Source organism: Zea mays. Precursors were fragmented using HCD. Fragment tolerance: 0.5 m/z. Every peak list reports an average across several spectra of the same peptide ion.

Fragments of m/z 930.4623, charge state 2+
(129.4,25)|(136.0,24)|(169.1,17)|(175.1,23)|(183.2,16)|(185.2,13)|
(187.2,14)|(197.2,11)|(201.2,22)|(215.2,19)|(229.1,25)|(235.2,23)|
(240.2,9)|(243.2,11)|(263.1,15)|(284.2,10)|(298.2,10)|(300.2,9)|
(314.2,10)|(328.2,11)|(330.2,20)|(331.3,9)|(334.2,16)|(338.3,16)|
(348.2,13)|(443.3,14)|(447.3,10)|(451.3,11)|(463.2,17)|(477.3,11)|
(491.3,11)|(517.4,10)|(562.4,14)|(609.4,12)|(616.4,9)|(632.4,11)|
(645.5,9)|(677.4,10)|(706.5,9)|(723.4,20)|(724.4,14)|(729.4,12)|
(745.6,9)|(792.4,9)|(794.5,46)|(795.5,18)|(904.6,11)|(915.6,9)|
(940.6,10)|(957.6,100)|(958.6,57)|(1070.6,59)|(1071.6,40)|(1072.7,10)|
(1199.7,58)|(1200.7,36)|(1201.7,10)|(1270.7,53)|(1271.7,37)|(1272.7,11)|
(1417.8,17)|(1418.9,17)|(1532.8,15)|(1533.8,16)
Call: LDVDFAEIYANSALYR (secure)
Modified residues: none
Molecular formula: C85H126N20O27
Calculated monoisotopic mass: 1858.9101 Da
Intensity explained: 63%
Ions assigned: 136.0 = Imm-Y | 175.1 = y1 | 201.2 = a2 | 229.1 = b2 | 300.2 = a3 | 328.2 = b3 | 338.3 = y2 | 443.3 = b4 | 451.3 = y3 | 562.4 = a5 | 609.4 = y5 | 706.5 = y6-NH3 | 723.4 = y6 | 794.5 = y7 | 795.5 = y7 iso1 | 957.6 = y8 | 958.6 = y8 iso1 | 1070.6 = y9 | 1071.6 = y9 iso1 | 1199.7 = y10 | 1200.7 = y10 iso1 | 1270.7 = y11 | 1271.7 = y11 iso1 | 1417.8 = y12 | 1418.9 = y12 iso1 | 1532.8 = y13 | 1533.8 = y13 iso1